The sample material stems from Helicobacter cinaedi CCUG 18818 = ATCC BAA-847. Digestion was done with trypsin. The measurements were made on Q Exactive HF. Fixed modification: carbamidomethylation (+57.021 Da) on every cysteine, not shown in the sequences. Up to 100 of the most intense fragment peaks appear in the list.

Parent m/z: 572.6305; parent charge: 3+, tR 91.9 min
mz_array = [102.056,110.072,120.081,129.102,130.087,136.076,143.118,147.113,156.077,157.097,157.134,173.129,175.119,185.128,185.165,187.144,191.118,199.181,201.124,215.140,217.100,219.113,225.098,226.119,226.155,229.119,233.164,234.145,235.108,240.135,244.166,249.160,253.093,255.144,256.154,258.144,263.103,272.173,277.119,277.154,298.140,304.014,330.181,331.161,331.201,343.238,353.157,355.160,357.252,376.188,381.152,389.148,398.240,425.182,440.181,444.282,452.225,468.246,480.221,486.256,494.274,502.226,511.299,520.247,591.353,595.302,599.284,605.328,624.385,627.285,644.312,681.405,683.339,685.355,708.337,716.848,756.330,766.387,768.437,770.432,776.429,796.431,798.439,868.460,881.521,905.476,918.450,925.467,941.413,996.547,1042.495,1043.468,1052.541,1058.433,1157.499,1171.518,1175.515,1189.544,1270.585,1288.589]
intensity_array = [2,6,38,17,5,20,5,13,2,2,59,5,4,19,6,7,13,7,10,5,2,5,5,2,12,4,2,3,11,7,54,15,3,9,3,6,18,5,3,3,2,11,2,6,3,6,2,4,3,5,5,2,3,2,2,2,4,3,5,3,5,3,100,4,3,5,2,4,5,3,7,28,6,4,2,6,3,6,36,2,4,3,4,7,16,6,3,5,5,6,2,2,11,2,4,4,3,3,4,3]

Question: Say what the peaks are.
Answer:
y1	147.113
y2	244.166
y3	357.252
y4	444.282
y5	591.353
y7	776.429
y8	905.476
y9	1052.541
y10^2	595.302
y13^2	716.848
y14^2	766.387
b2	185.128
y1-18	129.102
y1-17	130.087
y2-18	226.155
y11-17^2	644.312
y13-17^2	708.337
a2	157.134
internal GAN(deam)H	381.152
imm(E)	102.056
imm(H)	110.072
imm(F)	120.081

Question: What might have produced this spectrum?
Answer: AIVGAN(deam)HFEGQFSLPK
ID confidence: fairly confident

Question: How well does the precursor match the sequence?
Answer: The calculated m/z is 572.6299, so the error is +1.0 ppm.

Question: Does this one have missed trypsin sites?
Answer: The peptide contains none.

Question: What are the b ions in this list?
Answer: b2.

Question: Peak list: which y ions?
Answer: y1, y2, y3, y4, y5, y7, y8, y9, y10, y13 and y14.